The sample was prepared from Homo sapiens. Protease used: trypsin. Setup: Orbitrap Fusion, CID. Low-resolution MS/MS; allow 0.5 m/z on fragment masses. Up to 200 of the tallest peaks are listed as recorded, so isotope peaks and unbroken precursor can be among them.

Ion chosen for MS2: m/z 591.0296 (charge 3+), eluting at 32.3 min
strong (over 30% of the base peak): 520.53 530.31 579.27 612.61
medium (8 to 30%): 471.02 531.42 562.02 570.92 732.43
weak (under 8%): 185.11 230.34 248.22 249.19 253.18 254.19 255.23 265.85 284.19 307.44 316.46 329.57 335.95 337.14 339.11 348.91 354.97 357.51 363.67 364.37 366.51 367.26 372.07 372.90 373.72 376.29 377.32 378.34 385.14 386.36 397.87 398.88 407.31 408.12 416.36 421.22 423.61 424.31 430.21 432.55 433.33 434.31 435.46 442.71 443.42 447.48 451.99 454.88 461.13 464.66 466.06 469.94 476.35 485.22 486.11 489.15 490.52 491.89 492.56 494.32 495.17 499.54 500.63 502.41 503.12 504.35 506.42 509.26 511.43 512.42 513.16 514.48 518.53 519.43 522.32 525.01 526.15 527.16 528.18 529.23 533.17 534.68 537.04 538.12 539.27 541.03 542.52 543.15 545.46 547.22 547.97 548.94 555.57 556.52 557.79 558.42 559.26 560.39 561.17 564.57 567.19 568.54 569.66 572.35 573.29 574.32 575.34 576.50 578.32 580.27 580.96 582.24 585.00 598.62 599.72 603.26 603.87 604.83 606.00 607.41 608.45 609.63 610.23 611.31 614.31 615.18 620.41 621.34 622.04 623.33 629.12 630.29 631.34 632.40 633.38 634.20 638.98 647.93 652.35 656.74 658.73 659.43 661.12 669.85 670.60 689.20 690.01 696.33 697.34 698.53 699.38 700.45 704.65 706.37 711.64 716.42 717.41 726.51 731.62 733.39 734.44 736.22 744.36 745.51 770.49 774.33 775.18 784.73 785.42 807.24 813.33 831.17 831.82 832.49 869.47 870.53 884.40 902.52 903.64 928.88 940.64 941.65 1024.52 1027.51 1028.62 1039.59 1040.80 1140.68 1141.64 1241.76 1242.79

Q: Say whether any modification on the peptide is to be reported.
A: Yes, the peptide bears a TMT 6/10/11-plex tag on the N-terminus, acetylation on K6 and a TMT 6/10/11-plex tag on K13.

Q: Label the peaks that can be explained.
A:
433.33	y2
530.31	y3
265.85	y3^2+
631.34	y4
732.43	y5
435.46	b6^2+
940.64	b7
471.02	b7^2+
520.53	b8^2+
570.92	b9^2+
562.02	b9-H2O^2+
661.12	b11-H2O^2+
612.61	b10-H2O^2+ or y10-NH3^2+
434.31	y2 13C
632.40	y4 13C
733.39	y5 13C
941.65	b7 13C

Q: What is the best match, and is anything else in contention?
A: [TMT6plex]-TVTPAK[Acetyl]AVTTPGK[TMT6plex] - firm, 99%

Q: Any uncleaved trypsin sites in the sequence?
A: No missed sites.

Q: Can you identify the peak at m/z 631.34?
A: Identity of m/z 631.34: y4 - the last 4 residues (TPGK), charge 1+.